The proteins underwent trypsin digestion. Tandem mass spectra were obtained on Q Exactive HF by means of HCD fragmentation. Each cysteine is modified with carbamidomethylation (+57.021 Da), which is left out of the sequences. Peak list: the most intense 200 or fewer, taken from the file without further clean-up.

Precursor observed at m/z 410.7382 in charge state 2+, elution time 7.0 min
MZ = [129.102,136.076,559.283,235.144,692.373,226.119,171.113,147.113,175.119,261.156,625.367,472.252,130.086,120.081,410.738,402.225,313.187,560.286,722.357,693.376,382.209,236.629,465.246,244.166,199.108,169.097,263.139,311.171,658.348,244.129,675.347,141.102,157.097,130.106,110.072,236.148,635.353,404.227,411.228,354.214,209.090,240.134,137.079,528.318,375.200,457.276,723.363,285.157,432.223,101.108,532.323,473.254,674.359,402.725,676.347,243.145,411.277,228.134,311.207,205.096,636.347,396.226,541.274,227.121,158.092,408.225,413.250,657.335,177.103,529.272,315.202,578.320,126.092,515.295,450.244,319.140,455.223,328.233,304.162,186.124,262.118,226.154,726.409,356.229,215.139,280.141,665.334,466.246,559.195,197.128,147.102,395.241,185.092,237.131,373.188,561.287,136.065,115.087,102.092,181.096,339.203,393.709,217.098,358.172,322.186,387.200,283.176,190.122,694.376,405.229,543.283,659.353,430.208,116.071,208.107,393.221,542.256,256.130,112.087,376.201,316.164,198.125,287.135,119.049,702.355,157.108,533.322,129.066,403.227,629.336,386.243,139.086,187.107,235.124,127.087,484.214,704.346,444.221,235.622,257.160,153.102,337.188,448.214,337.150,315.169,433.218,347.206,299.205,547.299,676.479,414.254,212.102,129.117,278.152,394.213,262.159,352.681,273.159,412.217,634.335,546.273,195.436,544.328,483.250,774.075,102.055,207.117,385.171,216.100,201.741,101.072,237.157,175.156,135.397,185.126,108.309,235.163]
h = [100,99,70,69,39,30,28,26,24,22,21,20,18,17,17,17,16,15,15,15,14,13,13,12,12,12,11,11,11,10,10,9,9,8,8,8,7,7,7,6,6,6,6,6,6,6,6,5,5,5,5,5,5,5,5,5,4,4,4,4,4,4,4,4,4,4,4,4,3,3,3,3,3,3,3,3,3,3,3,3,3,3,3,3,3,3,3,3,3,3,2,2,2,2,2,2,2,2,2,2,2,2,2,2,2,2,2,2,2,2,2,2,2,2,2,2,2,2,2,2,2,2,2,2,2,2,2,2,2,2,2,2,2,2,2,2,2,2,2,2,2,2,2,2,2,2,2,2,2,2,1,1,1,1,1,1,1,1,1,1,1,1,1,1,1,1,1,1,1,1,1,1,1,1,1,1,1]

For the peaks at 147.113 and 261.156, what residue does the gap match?
A difference of 114.043 is observed; it matches asparagine (N), residue mass 114.043.

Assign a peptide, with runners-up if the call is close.
* KGGLGFNK	confident

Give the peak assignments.
| m/z | ion |
|---|---|
| 101.108 | a1 |
| 120.081 | Imm-F |
| 129.102 | y1-H2O |
| 130.086 | y1-NH3 |
| 130.106 | y1-H2O M+1 |
| 147.113 | y1 |
| 169.097 | b2-NH3 |
| 186.124 | b2 |
| 198.125 | b5-H2O++ |
| 226.119 | b3-NH3 |
| 227.121 | b3-NH3 M+1 |
| 228.134 | int(GGL) |
| 243.145 | b3 |
| 244.129 | y2-NH3 |
| 261.156 | y2 |
| 262.159 | y2 M+1 |
| 285.157 | int(GGLG) |
| 319.140 | int(GFN) |
| 328.233 | a4 |
| 339.203 | b4-NH3 |
| 356.229 | b4 |
| 375.200 | int(GLGF) |
| 376.201 | int(GLGF) M+1 |
| 395.241 | b5-H2O |
| 396.226 | b5-NH3 |
| 402.225 | prec-NH3++ |
| 402.725 | prec-NH3++ M+1 |
| 403.227 | prec-NH3++ M+2 |
| 408.225 | y3 |
| 410.738 | prec++ |
| 413.250 | b5 |
| 414.254 | b5 M+1 |
| 432.223 | int(LGFN) |
| 448.214 | y4-NH3 |
| 465.246 | y4 |
| 466.246 | y4 M+1 |
| 635.353 | y6 |
| 657.335 | b7-NH3 |
| 674.359 | b7 |
| 675.347 | y7-NH3 |
| 676.347 | y7-NH3 M+1 |
| 692.373 | y7 |
| 693.376 | y7 M+1 |
| 694.376 | y7 M+2 |

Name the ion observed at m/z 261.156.
Peak at m/z 261.156, assigned y2: the last 2 residues (NK), charge 1+.

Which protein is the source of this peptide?
Cilia-and flagella-associated protein 96 (CHLRE_03g146127v5, A8J2Y0), residues 159 to 166.

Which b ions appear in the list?
b2, b3, b4, b5 and b7.

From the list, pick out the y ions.
y1, y2, y3, y4, y6 and y7.